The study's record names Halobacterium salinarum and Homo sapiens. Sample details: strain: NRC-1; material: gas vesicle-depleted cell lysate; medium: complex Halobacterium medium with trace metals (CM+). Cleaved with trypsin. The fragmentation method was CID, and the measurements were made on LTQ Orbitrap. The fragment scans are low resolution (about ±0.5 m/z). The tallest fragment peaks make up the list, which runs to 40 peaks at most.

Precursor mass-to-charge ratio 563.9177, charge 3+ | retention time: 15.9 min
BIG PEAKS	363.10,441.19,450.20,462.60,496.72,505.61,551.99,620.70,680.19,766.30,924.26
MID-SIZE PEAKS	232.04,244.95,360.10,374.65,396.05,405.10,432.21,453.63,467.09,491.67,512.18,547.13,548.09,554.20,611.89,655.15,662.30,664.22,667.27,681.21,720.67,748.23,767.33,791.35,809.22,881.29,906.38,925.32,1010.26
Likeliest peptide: TEHVVTVDEDDSMGR
Confidence: almost certain, 99%
Next best: none
Formula: C67H108N20O29S
Error: +0.1 ppm
Backbone bonds with an ion: 8 of 14
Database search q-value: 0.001
Protein match: CBS domain protein (VNG_1663C, Q9HPF4)
Location: 129-143
Taxon: Halobacterium salinarum
Peak assignments:
y2: 232.04
y3: 363.10
b7-H2O++: 374.65
y7-H2O++: 396.05
y7++: 405.10
b8-H2O++ or y4-H2O: 432.21
b8++: 441.19
y4: 450.20
y8-H2O++: 453.63
y8++: 462.60
b4: 467.09
b9-H2O++: 496.72
b9++: 505.61
y9++: 512.18
y5-H2O: 547.13
y5-NH3: 548.09
b11-H2O++ or y11++: 611.89
b11++: 620.70
y12++ or y6-H2O: 662.30
b12++: 664.22
b6: 667.27
y6: 680.19
y6 iso1: 681.21
b7: 766.30
b7 iso1: 767.33
y7: 809.22
b8: 881.29
y8: 924.26
y8 iso1: 925.32
b9: 1010.26